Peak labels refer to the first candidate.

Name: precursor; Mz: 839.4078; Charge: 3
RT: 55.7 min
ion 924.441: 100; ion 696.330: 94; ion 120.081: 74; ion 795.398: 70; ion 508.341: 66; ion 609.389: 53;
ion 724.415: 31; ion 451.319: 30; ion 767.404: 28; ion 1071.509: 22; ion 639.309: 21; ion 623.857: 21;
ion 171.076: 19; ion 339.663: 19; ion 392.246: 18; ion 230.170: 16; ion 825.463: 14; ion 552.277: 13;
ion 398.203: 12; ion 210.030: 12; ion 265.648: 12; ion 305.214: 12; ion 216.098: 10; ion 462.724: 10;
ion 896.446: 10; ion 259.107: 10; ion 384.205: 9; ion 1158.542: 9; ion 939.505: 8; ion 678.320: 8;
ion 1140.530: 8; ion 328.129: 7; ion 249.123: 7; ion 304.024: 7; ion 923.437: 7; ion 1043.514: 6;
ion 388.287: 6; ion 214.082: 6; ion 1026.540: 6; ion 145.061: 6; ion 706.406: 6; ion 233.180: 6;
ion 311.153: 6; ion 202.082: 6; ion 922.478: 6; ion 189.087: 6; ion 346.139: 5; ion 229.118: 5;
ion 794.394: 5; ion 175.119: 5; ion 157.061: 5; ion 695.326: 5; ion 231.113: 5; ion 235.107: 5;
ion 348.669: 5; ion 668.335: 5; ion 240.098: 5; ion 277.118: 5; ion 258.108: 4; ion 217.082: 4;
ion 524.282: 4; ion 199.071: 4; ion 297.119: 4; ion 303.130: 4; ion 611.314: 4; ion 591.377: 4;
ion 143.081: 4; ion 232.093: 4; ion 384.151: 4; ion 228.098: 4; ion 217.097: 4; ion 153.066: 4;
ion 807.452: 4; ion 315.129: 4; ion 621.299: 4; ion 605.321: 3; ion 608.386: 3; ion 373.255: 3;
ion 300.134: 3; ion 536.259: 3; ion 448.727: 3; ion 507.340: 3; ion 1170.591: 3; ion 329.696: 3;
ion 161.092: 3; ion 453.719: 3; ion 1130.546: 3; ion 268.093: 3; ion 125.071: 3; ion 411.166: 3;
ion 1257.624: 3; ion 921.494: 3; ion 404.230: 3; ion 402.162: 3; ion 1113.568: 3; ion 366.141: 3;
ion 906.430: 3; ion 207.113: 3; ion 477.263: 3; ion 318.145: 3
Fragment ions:
  451.319 y1 +K[+304.2071]
  508.341 y2 +G
  609.389 y3 +T
  724.415 y4 +D
  825.463 y5 +T
  939.505 y6 +N
  1026.540 y7 +S
  1113.568 y8 +S
  1170.591 y9 +G
  1257.624 y10 +S
  392.246 b1 +[+304.2071]-S
  552.277 b2 +C[+57.0215]
  639.309 b3 +S
  696.330 b4 +G
  795.398 b5 +V
  924.441 b6 +E
  1071.509 b7 +F
  1158.542 b8 +S
  591.377 y3-H2O
  706.406 y4-H2O
  807.452 y5-H2O
  404.230 y5-H2O++
  921.494 y6-H2O
  922.478 y6-NH3
  621.299 b3-H2O
  678.320 b4-H2O
  906.430 b6-H2O
  1140.530 b8-H2O
  524.282 a2
  611.314 a3
  668.335 a4
  767.404 a5
  896.446 a6
  1043.514 a7
  1130.546 a8
  145.061 int SG
  161.092 int ST-CO
  171.076 int ST-H2O
  189.087 int ST
  199.071 int TD-H2O
  202.082 int SN
  207.113 int FS-CO
  214.082 int SGS-H2O
  216.098 int NT
  217.082 int TD
  217.097 int FS-H2O
  229.118 int VE
  232.093 int SGS
  235.107 int FS
  249.123 int EF-CO
  259.107 int EF-H2O
  277.118 int EF
  303.130 int SNT
  120.081 immonium F
  305.214 cleaved tag
Candidates:
1. [+304.2071]-SC[+57.0215]SGVEFSTSGSSNTDTGK[+304.2071] - 0.99
Mods: a TMTpro tag on the N-terminus, carbamidomethylation on C2 and a TMTpro tag on K19
Elemental formula: C90[13C]14H168N24[15N]4O41S
Monoisotopic mass: 2515.1994 Da
Precursor error: +0.9 ppm
Protein: Non-selective voltage-gated ion channel VDAC2 (Vdac2, P81155)
Residues: 47-65
Taxon: Rattus norvegicus

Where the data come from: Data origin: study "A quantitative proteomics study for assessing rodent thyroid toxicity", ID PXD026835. The sample was prepared from Rattus norvegicus. Conditions of this sample: strain: Wistar (RjHan:WI), male; material: liver; fraction: 2. Protein cleavage by trypsin. Fragment spectra were generated by HCD and measured on Q Exactive HF.